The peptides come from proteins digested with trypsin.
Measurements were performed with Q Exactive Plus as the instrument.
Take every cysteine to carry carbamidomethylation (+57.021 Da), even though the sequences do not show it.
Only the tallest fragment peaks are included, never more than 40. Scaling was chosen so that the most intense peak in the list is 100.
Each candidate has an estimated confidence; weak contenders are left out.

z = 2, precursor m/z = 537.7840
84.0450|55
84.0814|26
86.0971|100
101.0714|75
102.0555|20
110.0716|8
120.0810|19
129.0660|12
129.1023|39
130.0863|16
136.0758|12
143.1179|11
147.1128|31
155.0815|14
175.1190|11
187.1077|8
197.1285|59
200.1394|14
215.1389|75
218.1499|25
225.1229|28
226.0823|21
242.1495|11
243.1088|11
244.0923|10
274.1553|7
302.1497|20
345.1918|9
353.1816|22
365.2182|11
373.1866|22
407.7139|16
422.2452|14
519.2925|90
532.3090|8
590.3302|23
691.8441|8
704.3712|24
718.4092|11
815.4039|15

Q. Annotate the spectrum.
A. 147.11: y1 +K | 218.15: y2 +A | 365.22: y3 +F | 519.29: y5 +PG | 590.33: y6 +A | 704.37: y7 +N | 129.10: y1-H2O | 130.09: y1-NH3 | 200.14: y2-H2O | 815.40: y8-NH3 | 225.12: b2-H2O | 353.18: b3-H2O | 102.06: a1 | 215.14: a2 | 155.08: internal PG | 242.15: internal LQ | 243.11: internal QN | 302.15: internal PGF | 373.19: internal APGF | 84.05: Imm-E-H2O | 84.08: Imm-K-NH3 | 86.10: Imm-L/I | 101.07: Imm-Q | 120.08: Imm-F

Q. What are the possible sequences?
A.
#1 ELQNAPGFAK [confident, 99%]